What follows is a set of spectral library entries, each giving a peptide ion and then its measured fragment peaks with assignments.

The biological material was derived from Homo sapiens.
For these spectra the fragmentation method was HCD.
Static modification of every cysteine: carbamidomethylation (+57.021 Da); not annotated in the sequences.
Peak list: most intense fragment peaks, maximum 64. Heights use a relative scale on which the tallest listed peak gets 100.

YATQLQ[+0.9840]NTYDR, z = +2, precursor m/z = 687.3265
(115.211 5) (119.084 10)
(122.767 5) (127.267 5)
(136.078 65) [immonium Y] (137.667 6)
(166.779 7) (175.121 36) [y1]
(195.077 10) (207.116 59) [a2]
(214.976 7) (230.117 39) [int TQ]
(235.111 47) [b2] (273.034 15)
(284.013 21) (298.274 8)
(314.140 37) (315.045 100)
(336.158 11) [b3] (359.034 10)
(361.033 16) (402.254 18)
(424.838 10) (431.092 16)
(471.996 56) (496.997 49)
(507.976 16) (539.016 20)
(554.267 13) [y4] (615.096 10)
(668.309 54) [y5] (760.370 11)
(797.348 86) [y6] (808.576 13)
(847.398 15) (910.442 100) [y7]
(960.486 57) (1038.493 37) [y8]
(1139.562 22) [y9] (1140.548 19)
(1211.581 16)
Probability correct: 0.98

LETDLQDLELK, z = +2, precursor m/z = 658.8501
(120.081 2) (129.102 6) [y1-H2O]
(130.086 2) [y1-NH3] (136.076 4)
(147.113 12) [y1] (185.128 2)
(189.087 6) [int TD-CO] (215.118 2)
(215.139 70) [a2] (217.081 7) [int TD]
(243.134 87) [b2] (244.093 7) [int QD]
(260.197 15) [y2] (284.010 2)
(284.160 10) (302.171 6)
(315.040 19) (330.166 3) [int TDL]
(344.183 8) [b3] (355.197 2)
(357.177 4) [int DLQ] (373.208 10) [y6++]
(389.214 5) (389.246 4) [y3]
(401.832 2) (429.753 2) [y7++]
(441.199 5) [b4-H2O] (459.208 9) [b4]
(471.989 6) (488.245 2)
(496.990 8) (502.318 7) [y4]
(528.783 6) [y9-H2O++] (537.787 12) [y9++]
(539.006 6) (542.004 6)
(544.304 2) (572.291 4) [b5]
(593.308 2) [y10-H2O++] (609.840 4)
(617.350 17) [y5] (640.845 7)
(641.338 2) (649.847 46) [precursor-H2O++]
(700.342 2) [b6] (716.431 5)
(728.385 5) [y6-NH3] (745.411 21) [y6]
(748.650 2) (815.385 2) [b7]
(831.453 18) (832.446 5)
(858.496 20) [y7] (867.899 3)
(928.466 2) [b8] (944.543 12)
(960.471 6) (973.519 20) [y8]
(1015.577 14) (1056.556 2) [y9-H2O]
(1057.538 2) [y9-NH3] (1073.551 5)
(1074.568 100) [y9] (1203.612 9) [y10]
Probability correct: 0.99

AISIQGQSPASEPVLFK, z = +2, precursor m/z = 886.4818
(117.210 3) (130.086 5) [y1-NH3]
(147.113 12) [y1] (157.133 19) [a2]
(173.128 17) [int IS-CO] (183.113 4) [int IS-H2O]
(185.128 10) [b2] (201.123 12) [int IS]
(237.713 4) (242.151 7) [int IQ]
(243.134 5) (248.203 5)
(254.149 41) [b3-H2O] (272.161 23) [b3]
(284.161 7) (294.182 24) [y2]
(296.102 5) (309.122 5)
(314.147 6) [int QGQ] (319.198 8)
(321.289 4) (329.182 21) [int SIQ]
(339.239 9) (351.050 5)
(357.251 6) [a4] (367.233 47) [b4-H2O]
(385.246 7) [b4] (407.265 32) [y3]
(408.420 5) (457.231 10)
(513.299 14) [b5] (567.292 19)
(570.318 7) [b6] (598.772 7)
(603.387 76) [y5] (636.323 6)
(680.378 7) [b7-H2O] (698.380 8) [b7]
(732.440 7) [y6] (767.401 11) [b8-H2O]
(768.417 7) (772.371 20)
(785.418 18) [b8] (786.408 7)
(819.467 20) [y7] (987.553 100) [y9]
(1049.533 8) (1074.579 73) [y10]
(1169.601 8) [b12] (1196.609 20)
(1202.635 8) [y11] (1203.660 12)
(1259.663 69) [y12] (1370.703 8) [y13-NH3]
(1387.714 9) [y13] (1479.803 7)
Probability correct: 0.99